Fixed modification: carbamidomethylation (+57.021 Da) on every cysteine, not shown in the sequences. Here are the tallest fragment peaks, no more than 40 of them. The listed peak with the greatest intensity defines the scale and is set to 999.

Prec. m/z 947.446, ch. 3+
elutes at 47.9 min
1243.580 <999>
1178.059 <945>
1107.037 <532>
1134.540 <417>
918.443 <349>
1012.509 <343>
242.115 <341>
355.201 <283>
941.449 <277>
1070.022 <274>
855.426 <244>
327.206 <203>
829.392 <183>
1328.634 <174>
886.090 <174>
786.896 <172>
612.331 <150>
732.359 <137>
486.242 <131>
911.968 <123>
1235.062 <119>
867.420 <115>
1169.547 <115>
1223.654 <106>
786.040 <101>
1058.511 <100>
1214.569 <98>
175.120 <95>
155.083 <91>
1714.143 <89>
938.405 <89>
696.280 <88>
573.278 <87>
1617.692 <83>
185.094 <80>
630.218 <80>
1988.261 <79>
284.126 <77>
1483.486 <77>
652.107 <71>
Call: SPGLMSEDSNLHYADIQVCSRPHAR (prob. 99%)
Mods: only the fixed ones
Chemical formula: C118H186N38O40S2
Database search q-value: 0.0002
From protein: Uncharacterized protein C11orf52 (C11orf52, Q96A22)
Species: Homo sapiens
Fragment matches: {"175.120": "y1", "1223.654": "y10", "612.331": "y10²⁺", "786.896": "y13²⁺", "855.426": "y14²⁺", "911.968": "y15²⁺", "1012.509": "y17²⁺", "1070.022": "y18²⁺", "1134.540": "y19²⁺", "1178.059": "y20²⁺", "1243.580": "y21²⁺", "1328.634": "y23²⁺", "886.090": "y23³⁺", "918.443": "y24³⁺", "185.094": "b2", "242.115": "b3", "355.201": "b4", "486.242": "b5", "573.278": "b6", "1617.692": "b15", "1169.547": "y20-NH3²⁺", "1235.062": "y21-NH3²⁺", "327.206": "a4", "941.449": "parent-H2O³⁺", "155.083": "internal-PG"}

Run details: Species of origin: Homo sapiens. The sample: strain: HEK293T; material: cells. The proteins had been digested by trypsin. The spectra were recorded on Orbitrap Fusion Lumos.